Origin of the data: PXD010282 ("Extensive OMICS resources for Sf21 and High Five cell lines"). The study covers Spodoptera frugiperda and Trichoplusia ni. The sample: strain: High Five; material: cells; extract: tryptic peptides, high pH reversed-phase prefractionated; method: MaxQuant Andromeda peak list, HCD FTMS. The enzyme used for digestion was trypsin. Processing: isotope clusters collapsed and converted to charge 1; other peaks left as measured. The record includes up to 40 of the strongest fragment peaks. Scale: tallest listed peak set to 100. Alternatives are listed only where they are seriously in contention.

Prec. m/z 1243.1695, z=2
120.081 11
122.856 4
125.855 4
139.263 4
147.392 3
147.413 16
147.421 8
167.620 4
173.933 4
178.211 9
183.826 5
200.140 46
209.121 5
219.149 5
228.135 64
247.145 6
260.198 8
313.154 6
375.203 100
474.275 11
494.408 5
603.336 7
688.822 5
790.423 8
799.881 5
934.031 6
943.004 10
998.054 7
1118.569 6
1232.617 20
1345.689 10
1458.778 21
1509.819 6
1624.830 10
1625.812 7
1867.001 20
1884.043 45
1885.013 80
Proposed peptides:
- NIFVQPNTILINSNKGEEVDLK | 90%
Modifications: none
Bonds covered: 9 of 21
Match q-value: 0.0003
Protein: Dipeptidyl peptidase 3 (LOC113495042, A0A7E5VMK3)
Position in protein: 704-725
Neutral mass: 2484.324 Da
Peak identities:
m/z 260.198: y2
m/z 603.336: y5
m/z 1118.569: y10
m/z 1232.617: y11
m/z 1345.689: y12
m/z 1458.778: y13
m/z 228.135: b2
m/z 375.203: b3
m/z 474.275: b4
m/z 1867.001: y17-NH3
m/z 200.140: a2
m/z 219.149: int FV-CO
m/z 247.145: int FV
m/z 313.154: int PNT
m/z 120.081: imm. F